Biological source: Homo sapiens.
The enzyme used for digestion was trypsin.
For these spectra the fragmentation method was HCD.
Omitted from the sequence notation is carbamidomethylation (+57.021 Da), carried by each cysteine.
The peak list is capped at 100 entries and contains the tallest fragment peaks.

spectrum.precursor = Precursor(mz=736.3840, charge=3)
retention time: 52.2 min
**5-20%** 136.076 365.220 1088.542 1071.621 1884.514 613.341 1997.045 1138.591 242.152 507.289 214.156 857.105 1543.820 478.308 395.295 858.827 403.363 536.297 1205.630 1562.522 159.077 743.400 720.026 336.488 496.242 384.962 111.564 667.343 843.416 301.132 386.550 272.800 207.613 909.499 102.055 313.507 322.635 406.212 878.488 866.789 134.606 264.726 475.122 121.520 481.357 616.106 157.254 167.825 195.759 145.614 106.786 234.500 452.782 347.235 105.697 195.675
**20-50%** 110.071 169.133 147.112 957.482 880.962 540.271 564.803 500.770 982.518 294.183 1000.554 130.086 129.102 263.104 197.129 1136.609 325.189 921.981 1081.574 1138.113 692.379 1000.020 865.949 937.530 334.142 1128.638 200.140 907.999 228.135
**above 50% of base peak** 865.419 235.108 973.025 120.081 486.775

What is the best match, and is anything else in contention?
DFAILRFHAGPPYEDIAFK
Estimated confidence: 99%

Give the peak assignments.
147.11: y1
294.18: y2
365.22: y3
478.31: y4
540.27: y9++
880.96: y15++
973.03: y17++
263.10: b2
334.14: b3
1000.55: b8
500.77: b8++
536.30: b9++
564.80: b10++
743.40: b13++
865.42: b15++
957.48: b17++
129.10: y1-H2O
130.09: y1-NH3
982.52: b8-H2O
235.11: a2
102.06: immonium E
110.07: immonium H
120.08: immonium F
136.08: immonium Y

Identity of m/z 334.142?
Ion b3 is the peak at m/z 334.142: the first 3 residues (DFA), charge 1+.

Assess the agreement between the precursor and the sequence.
Referenced to the computed m/z of 736.3810, the error is +4.1 ppm.